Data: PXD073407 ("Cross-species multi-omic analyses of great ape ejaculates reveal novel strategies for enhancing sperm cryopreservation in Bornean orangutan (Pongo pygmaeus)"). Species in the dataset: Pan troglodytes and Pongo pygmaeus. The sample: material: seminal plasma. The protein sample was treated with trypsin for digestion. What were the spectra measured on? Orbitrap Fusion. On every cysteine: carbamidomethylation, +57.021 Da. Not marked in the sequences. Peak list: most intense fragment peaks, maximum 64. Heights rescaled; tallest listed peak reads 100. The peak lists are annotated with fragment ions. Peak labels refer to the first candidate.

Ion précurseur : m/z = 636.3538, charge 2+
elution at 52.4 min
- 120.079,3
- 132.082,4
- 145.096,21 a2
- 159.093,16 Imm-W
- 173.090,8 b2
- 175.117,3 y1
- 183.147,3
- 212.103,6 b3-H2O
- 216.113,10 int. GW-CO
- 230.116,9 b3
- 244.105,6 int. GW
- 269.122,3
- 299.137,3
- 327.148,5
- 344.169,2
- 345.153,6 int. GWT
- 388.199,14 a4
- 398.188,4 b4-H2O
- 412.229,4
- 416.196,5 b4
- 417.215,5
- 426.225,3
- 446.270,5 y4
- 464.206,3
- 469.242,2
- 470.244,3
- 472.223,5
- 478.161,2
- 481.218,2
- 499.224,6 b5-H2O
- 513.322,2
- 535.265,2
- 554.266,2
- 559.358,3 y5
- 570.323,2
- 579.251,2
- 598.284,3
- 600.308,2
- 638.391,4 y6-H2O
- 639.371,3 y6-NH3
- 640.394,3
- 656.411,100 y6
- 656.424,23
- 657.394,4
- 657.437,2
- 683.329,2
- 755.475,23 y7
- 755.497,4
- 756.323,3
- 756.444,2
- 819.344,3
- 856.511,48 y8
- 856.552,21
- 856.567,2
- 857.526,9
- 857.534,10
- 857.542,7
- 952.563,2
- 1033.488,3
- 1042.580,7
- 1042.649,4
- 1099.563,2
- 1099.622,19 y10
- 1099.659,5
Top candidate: TAGWTVPIGTLR
Posterior probability: 99%
Elemental formula: C58H94N16O16 | Monoisotopic mass: 1270.7034 Da | Error: -8.1 ppm | Explained intensity: 64% | Backbone bonds with an ion: 8 of 11 | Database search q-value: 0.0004 | Stretches of unproven order: T1-A2, G9-L11